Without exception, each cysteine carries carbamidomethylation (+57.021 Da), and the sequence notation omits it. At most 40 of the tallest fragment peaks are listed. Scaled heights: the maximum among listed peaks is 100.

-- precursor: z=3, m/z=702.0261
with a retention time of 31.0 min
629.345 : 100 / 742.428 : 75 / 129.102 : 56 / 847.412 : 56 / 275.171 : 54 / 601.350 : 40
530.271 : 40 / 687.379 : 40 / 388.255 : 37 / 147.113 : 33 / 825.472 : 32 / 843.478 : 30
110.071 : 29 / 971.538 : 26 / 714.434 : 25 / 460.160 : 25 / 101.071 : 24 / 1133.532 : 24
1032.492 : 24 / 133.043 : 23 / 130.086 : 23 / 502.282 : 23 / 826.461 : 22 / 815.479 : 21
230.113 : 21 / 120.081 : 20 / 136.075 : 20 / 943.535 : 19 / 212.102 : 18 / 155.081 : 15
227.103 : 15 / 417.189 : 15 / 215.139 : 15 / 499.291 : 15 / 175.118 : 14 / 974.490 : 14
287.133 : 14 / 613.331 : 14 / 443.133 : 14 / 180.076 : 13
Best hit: MREIVLTQTGQCGNQIGAK (99%)
Modified residues: only the fixed ones; Formula: C86H150N28O29S2; Error: -0.0 ppm; Share of listed intensity explained: 84%; Bond coverage: 12 of 18; Order not shown by the fragments: M1-E3, G10-Q11, G13-Q15, G17-A18
Annotation:
y1 147.113
y3 275.171
y4 388.255
y7 687.379
y8 847.412
y10 1032.492
y11 1133.532
b3 417.189
b4 530.271
b5 629.345
b6 742.428
b7 843.478
b8 971.538
y1-18 129.102
y1-17 130.086
y5-17 499.291
y6-17 613.331
b7-18 825.472
a4 502.282
a5 601.350
a6 714.434
a7 815.479
a8 943.535
internal TQ-18 212.102
internal LT 215.139
internal TQ 230.113
internal QTG 287.133
internal QCGN 460.160
Q immonium 101.071
C(cam) immonium 133.043

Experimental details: Recorded for this sample: run type: standard. The technique used to fragment the peptides was HCD. Origin: chemical peptide synthesis.